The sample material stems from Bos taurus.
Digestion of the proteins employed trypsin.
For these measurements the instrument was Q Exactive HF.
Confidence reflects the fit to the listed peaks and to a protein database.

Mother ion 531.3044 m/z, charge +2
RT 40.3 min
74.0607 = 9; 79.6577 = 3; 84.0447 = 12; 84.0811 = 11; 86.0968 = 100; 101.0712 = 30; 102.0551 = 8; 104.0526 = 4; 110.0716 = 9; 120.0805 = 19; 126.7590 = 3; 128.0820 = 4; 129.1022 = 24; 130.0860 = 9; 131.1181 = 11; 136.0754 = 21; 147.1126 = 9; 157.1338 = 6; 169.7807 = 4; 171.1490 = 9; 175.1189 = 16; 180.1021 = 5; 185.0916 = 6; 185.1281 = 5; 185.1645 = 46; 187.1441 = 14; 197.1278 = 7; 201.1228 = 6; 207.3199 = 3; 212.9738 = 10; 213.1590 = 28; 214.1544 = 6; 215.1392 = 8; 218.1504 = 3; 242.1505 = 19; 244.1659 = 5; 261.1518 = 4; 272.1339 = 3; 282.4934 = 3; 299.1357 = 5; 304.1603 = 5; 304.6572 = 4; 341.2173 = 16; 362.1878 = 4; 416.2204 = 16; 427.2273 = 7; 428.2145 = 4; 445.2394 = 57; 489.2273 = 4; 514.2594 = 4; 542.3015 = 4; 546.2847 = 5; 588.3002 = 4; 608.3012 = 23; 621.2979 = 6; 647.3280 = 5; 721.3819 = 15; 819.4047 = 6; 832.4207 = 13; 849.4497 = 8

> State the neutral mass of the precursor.
The calculation (m/z − 1.00728) × 2 returns 1060.594 Da.

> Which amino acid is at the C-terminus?
That is lysine (K).

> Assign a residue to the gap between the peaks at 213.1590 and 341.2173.
Here the gap is 128.0583, a match for glutamine (Q) with its residue mass of 128.0586.

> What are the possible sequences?
VLQLYPSNK
Confidence: firm
Other candidates: none close

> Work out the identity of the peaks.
{"147.1126": "y1", "261.1518": "y2", "445.2394": "y4", "608.3012": "y5", "304.6572": "y5++", "721.3819": "y6", "849.4497": "y7", "213.1590": "b2", "341.2173": "b3", "129.1022": "y1-H2O", "130.0860": "y1-NH3", "427.2273": "y4-H2O", "428.2145": "y4-NH3", "832.4207": "y7-NH3", "416.2204": "y7-H2O++", "185.1645": "a2", "185.0916": "int PS", "214.1544": "int LQ-CO", "242.1505": "int LQ", "299.1357": "int PSN", "84.0447": "immonium Q-NH3", "84.0811": "immonium K-NH3", "86.0968": "immonium L/I", "101.0712": "immonium Q", "136.0754": "immonium Y"}

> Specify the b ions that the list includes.
b2 and b3.

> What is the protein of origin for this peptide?
Peptidyl-prolyl cis-trans isomerase FKBP4 (FKBP4, Q9TRY0), residues 379 to 387.